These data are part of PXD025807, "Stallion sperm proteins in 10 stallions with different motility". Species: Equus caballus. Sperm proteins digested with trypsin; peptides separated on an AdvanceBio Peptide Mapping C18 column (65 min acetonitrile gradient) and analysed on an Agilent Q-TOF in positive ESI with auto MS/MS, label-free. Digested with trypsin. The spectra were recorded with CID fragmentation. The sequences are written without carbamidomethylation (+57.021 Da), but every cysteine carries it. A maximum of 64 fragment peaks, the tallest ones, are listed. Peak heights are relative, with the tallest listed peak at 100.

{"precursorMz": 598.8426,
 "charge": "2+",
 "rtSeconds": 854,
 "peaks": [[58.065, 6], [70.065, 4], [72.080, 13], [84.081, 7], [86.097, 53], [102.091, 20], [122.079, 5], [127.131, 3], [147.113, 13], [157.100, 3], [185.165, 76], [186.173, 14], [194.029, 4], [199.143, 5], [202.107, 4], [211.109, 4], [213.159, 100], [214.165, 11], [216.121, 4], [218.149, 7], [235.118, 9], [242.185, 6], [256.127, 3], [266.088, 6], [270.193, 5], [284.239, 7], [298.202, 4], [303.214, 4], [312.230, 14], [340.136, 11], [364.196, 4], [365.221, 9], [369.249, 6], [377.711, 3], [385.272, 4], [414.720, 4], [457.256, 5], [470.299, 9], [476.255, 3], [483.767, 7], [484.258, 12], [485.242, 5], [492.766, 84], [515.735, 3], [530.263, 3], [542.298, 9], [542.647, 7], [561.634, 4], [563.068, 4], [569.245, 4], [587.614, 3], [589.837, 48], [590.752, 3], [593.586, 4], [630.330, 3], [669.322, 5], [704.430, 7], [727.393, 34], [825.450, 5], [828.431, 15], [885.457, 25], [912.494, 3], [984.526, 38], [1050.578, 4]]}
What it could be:
1) IVVGTPHQFAK (0.99)
Mods: none; Chemical formula: C56H89N15O14; Theoretical neutral mass: 1195.6713 Da; Matched intensity: 76%; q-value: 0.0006; Protein's organism: Equus caballus; Precursor neutral mass: 1195.671 Da; Order not fixed by the main ion series: H7-Q8
Peaks accounted for: 147.113 -> y1+, 218.149 -> y2+, 365.221 -> y3+, 630.330 -> y5+, 727.393 -> y6+, 364.196 -> y6++, 828.431 -> y7+, 414.720 -> y7++, 885.457 -> y8+, 984.526 -> y9+, 492.766 -> y9++, 542.298 -> y10++, 213.159 -> b2+, 312.230 -> b3+, 369.249 -> b4+, 470.299 -> b5+, 1050.578 -> b10+, 476.255 -> y4-NH3+, 483.767 -> y9-H2O++, 484.258 -> y9-NH3++, 185.165 -> a2+, 589.837 -> precursor-H2O++, 199.143 -> VV internal, 235.118 -> PH internal, 256.127 -> GTP internal, 70.065 -> Imm-P, 72.080 -> Imm-V, 84.081 -> Imm-K-NH3, 86.097 -> Imm-L/I